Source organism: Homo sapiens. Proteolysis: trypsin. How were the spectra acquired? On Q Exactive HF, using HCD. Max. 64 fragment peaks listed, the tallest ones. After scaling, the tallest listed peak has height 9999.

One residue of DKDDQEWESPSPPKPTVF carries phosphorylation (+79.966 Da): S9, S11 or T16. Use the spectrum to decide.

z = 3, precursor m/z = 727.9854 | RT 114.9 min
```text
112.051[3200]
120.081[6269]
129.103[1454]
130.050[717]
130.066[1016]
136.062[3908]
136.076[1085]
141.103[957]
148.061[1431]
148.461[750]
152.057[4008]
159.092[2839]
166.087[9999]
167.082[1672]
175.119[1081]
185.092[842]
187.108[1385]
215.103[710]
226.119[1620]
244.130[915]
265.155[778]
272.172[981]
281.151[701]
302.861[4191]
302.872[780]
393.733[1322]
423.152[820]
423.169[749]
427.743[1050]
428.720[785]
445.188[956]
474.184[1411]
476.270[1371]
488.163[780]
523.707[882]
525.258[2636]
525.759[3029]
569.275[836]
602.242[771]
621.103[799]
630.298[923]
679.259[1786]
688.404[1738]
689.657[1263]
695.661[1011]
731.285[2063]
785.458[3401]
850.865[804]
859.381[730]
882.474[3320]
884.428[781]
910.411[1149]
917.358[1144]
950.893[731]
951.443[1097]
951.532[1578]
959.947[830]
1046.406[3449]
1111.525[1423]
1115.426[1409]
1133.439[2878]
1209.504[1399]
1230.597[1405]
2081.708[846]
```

It sits on S11: DKDDQEWESPS(ph)PPKPTVF. Agreement with y9++ at 525.258 and b9 at 1133.439 is found for S11 but not for S9. The assignment to S11 agrees with y6 at 688.404 and y7 at 785.458, while the assignment to T16 does not.

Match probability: 99%
Explained peaks: 120.08 imm. F, 159.09 imm. W, 166.09 y1, 167.08 SP-H2O internal, 185.09 SP internal, 226.12 b2-H2O, 244.13 b2, 265.16 y2, 427.74 y8-H3PO4++, 474.18 b4, 476.27 y9-H3PO4++, 488.16 DDQE internal, 523.71 b8++, 525.26 y9++, 525.76 y9++ 13C, 602.24 b5, 688.40 y6, 731.29 b6, 785.46 y7, 910.41 b16-H3PO4++, 917.36 b7, 950.89 b16-NH3++, 951.53 y9-H3PO4, 959.95 b17-H3PO4++, 1046.41 b8, 1115.43 b9-H2O, 1133.44 b9